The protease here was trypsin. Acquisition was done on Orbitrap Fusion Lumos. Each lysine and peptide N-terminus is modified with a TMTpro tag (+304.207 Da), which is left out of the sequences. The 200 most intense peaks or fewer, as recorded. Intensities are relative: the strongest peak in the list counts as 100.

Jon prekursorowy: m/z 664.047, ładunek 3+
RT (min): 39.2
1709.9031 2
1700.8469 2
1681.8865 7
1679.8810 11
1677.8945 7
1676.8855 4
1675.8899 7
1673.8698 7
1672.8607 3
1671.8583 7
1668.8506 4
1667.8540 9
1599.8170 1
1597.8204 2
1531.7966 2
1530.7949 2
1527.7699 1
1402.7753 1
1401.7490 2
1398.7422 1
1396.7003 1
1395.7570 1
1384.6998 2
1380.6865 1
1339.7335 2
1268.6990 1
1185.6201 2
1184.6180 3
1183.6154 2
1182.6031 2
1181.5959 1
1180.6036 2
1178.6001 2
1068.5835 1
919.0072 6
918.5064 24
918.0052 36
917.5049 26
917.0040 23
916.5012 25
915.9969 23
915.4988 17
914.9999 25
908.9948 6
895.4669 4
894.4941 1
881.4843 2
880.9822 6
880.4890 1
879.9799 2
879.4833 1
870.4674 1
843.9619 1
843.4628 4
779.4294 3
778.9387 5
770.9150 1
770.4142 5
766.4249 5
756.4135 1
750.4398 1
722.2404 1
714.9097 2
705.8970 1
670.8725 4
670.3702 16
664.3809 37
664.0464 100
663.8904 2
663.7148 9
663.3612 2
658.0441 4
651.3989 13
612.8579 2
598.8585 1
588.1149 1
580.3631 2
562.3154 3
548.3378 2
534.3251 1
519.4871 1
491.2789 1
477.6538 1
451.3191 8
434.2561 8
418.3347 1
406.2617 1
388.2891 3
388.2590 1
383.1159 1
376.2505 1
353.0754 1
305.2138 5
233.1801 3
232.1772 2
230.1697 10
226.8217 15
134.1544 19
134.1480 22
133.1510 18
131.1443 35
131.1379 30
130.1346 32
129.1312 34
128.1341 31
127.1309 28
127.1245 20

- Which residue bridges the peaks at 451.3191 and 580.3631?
  The spacing comes out at 129.0440. That corresponds to glutamate (E), residue mass 129.0426.

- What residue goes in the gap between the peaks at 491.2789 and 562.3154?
  Peak-to-peak difference 71.0365; matches alanine (A), residue mass 71.0371.

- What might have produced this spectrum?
  EGATKEDAEK [99%]

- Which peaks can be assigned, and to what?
  127.1245	reporter ion
127.1309	reporter ion
128.1341	reporter ion
129.1312	reporter ion
130.1346	reporter ion
131.1379	reporter ion
131.1443	reporter ion
133.1510	reporter ion
134.1480	reporter ion
134.1544	reporter ion
305.2138	intact tag
406.2617	a1+
434.2561	b1+
451.3191	y1+
491.2789	b2+
534.3251	a3+
548.3378	b5++
562.3154	b3+
580.3631	y2+
612.8579	b6++
651.3989	y3+
658.0441	p-H2O+++
664.0464	p+++
664.3809	p+++ isotope
670.3702	b7++
670.8725	b7++ isotope
705.8970	b8++
714.9097	y7++
766.4249	y4+
770.4142	b9++
770.9150	b9++ isotope
778.9387	y9++
895.4669	y5+
1339.7335	b7+